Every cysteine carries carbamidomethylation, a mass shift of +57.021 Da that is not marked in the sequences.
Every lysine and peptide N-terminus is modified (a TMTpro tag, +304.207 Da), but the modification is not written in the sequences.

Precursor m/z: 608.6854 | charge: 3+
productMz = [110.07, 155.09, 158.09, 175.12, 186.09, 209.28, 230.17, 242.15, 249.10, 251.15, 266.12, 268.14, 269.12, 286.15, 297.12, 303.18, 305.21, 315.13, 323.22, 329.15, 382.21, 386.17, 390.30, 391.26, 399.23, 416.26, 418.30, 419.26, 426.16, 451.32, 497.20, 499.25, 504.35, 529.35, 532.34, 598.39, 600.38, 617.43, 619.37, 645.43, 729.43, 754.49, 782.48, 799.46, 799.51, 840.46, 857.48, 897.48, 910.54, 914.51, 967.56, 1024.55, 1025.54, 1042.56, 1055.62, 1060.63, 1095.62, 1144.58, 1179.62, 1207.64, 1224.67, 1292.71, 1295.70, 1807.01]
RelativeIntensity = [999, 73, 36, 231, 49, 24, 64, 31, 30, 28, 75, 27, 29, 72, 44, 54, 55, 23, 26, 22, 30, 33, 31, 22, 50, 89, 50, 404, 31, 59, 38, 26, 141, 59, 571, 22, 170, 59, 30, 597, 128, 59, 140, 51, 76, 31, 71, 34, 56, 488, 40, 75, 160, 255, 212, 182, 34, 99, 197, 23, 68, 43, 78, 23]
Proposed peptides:
- NILHQGQEAILQR (high)
Mods: only the fixed ones; Precursor mass error: +0.3 ppm; Share of listed intensity explained: 83%; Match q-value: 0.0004; Protein: m7GpppX diphosphatase (DCPS, Q96C86); Residues: 243-255; Species: Homo sapiens; Neutral mass: 1823.034 Da; Order taken from the database: none
Labelled peaks:
y1+	175.12
y2+	303.18
y3+	416.26
y4+	529.35
y5+	600.38
y6+	729.43
y7+	857.48
y8+	914.51
y9+	1042.56
y10+	1179.62
y11+	1292.71
b1+	419.26
b2+	532.34
b3+	645.43
b4+	782.48
b5+	910.54
b6+	967.56
b7+	1095.62
b8+	1224.67
b9+	1295.70
y1-NH3+	158.09
y2-NH3+	286.15
y3-NH3+	399.23
y7-NH3+	840.46
y8-NH3+	897.48
y9-H2O+	1024.55
y9-NH3+	1025.54
b8-NH3+	1207.64
a1+	391.26
a2+	504.35
a3+	617.43
a4+	754.49
internal QG	186.09
internal LQ	242.15
internal LH	251.15
internal HQ	266.12
internal GQE-H2O	297.12
internal GQE	315.13
internal QEA	329.15
internal GQEA	386.17
imm. H	110.07
whole tag	305.21

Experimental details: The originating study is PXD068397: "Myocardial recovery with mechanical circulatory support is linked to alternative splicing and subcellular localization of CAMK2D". The sample material stems from Homo sapiens. Peptides were produced with trypsin as the protease. These spectra were measured on Q Exactive HF-X. Multiply charged fragments may be listed at their singly charged m/z, since the data were charge-deconvoluted.